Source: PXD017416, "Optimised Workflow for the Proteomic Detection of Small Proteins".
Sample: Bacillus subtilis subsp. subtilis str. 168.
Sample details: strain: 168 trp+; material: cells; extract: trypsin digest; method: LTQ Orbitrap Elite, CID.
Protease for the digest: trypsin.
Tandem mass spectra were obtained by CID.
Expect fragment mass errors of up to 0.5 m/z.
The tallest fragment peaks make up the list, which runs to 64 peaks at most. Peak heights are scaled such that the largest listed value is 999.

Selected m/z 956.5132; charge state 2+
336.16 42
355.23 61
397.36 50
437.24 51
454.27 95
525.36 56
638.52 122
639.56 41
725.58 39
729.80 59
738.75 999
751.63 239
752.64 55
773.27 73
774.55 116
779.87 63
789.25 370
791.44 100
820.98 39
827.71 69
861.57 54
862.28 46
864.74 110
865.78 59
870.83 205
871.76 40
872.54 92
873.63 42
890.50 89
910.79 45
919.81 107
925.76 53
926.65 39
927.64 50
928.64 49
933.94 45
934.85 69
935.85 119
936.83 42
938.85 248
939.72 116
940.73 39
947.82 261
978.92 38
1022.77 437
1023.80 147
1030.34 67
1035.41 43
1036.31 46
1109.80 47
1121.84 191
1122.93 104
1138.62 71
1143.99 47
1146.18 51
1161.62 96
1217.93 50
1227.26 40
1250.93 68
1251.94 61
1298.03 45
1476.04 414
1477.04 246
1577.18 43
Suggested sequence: (+57.02)-DYTPQEVSAIILQHLK
Estimated confidence: 0.70
Lower-ranked matches: D(+57.02)YTPQEVSAIILQHLK (confidence 0.15)
Species: Bacillus subtilis; Precursor neutral mass: 1911.012 Da
Fragment annotation (first sequence): y3 at 397.36; y4 at 525.36; y5 at 638.52; y6 at 751.63; y7 at 864.74; y8 at 935.85; y9 at 1022.77; y10 at 1121.84; y11 at 1250.93; y13 at 1476.04; y13²⁺ at 738.75; y14²⁺ at 789.25; y15²⁺ at 870.83; b2 at 336.16; b3 at 437.24; b6 at 791.44; b7 at 890.50; b10 at 1161.62; b6-NH3 at 774.55; b7-H2O at 872.54; prec-H2O²⁺ at 947.82; y5 M+1 at 639.56; y6 M+1 at 752.64; y7 M+1 at 865.78; y8 M+1 at 936.83; y9 M+1 at 1023.80; y10 M+1 at 1122.93; y11 M+1 at 1251.94; y13 M+1 at 1477.04